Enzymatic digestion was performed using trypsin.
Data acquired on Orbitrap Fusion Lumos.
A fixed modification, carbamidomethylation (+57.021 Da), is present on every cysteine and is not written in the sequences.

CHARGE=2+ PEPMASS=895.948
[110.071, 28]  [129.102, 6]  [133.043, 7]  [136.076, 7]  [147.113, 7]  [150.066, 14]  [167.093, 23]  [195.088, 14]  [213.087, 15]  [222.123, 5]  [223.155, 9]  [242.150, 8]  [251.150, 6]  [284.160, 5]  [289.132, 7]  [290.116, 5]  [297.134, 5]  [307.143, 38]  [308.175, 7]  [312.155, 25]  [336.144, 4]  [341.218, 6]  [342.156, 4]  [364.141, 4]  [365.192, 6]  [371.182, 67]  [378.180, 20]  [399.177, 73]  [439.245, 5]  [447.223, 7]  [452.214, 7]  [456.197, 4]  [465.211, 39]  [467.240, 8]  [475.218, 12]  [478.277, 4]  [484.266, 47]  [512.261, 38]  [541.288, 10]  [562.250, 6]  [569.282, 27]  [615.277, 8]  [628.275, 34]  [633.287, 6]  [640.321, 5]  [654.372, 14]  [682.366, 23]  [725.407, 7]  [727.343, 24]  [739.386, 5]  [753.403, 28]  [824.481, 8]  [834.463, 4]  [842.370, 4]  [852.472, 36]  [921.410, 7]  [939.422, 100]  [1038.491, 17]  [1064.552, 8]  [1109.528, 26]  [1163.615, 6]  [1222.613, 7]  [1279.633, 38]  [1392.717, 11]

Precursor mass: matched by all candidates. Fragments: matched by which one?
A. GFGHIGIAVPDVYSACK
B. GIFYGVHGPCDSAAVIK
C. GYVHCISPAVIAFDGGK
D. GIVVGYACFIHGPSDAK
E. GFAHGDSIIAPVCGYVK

Result: A, GFGHIGIAVPDVYSACK. Matches (b and y ions) = 22 for A, 1 for B, 2 for C, 1 for D and 2 for E.

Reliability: confident, 99%
Peak labels:
* 147.113 = y1+
* 307.143 = y2+
* 378.180 = y3+
* 465.211 = y4+
* 628.275 = y5+
* 727.343 = y6+
* 842.370 = y7+
* 939.422 = y8+
* 1038.491 = y9+
* 1109.528 = y10+
* 1222.613 = y11+
* 1279.633 = y12+
* 640.321 = y12++
* 1392.717 = y13+
* 399.177 = b4+
* 512.261 = b5+
* 569.282 = b6+
* 682.366 = b7+
* 753.403 = b8+
* 852.472 = b9+
* 1064.552 = b11+
* 1163.615 = b12+
* 129.102 = y1-H2O+
* 289.132 = y2-H2O+
* 290.116 = y2-NH3+
* 921.410 = y8-H2O+
* 834.463 = b9-H2O+
* 371.182 = a4+
* 484.266 = a5+
* 541.288 = a6+
* 654.372 = a7+
* 725.407 = a8+
* 824.481 = a9+
* 167.093 = int GH-CO
* 195.088 = int GH
* 213.087 = int PD
* 223.155 = int HI-CO
* 242.150 = int GIA
* 251.150 = int HI
* 312.155 = int VPD
* 341.218 = int GIAV
* 342.156 = int FGH
* 365.192 = int GHIG
* 475.218 = int PDVY
* 562.250 = int PDVYS
* 633.287 = int PDVYSA
* 110.071 = immonium H
* 133.043 = immonium C(cam)
* 136.076 = immonium Y